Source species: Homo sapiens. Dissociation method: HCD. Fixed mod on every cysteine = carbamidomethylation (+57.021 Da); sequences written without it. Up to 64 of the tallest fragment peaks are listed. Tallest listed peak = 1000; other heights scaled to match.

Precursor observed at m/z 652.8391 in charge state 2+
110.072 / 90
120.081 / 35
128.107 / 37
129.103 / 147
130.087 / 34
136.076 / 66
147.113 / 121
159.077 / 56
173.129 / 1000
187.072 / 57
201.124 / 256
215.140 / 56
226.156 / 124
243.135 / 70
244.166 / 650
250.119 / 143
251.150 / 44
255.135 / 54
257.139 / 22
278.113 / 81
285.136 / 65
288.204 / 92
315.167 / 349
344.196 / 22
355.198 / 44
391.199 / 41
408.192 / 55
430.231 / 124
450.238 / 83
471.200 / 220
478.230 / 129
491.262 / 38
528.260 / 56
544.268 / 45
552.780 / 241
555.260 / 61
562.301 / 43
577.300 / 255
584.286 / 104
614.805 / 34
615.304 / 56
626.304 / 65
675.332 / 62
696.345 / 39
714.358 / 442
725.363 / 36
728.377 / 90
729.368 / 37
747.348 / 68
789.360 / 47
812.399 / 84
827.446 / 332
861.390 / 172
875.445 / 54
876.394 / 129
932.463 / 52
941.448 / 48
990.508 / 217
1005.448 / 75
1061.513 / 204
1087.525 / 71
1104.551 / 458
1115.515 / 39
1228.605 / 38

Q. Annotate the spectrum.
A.
  110.072 imm H
  120.081 imm F
  129.103 y1-H2O
  130.087 y1-NH3
  136.076 imm Y
  147.113 y1
  159.077 internal GE-CO
  173.129 a2
  187.072 internal GE
  201.124 b2
  226.156 y2-H2O
  244.166 y2
  250.119 internal NY-CO
  251.150 internal LH
  257.139 internal HF-CO
  278.113 internal NY
  285.136 internal HF
  315.167 b3
  355.198 y3-H2O
  391.199 internal INY
  430.231 y4
  450.238 a4
  471.200 internal HFGE
  478.230 b4
  528.260 internal NYLH
  544.268 y9-NH3(2+)
  552.780 y9(2+)
  577.300 y5
  696.345 y6-H2O
  714.358 y6
  728.377 b6
  827.446 y7
  875.445 b7
  932.463 b8
  990.508 y8
  1061.513 b9
  1087.525 y9-NH3
  1104.551 y9

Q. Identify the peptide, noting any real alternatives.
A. SINYLHFGEPK
Confidence in the match: confident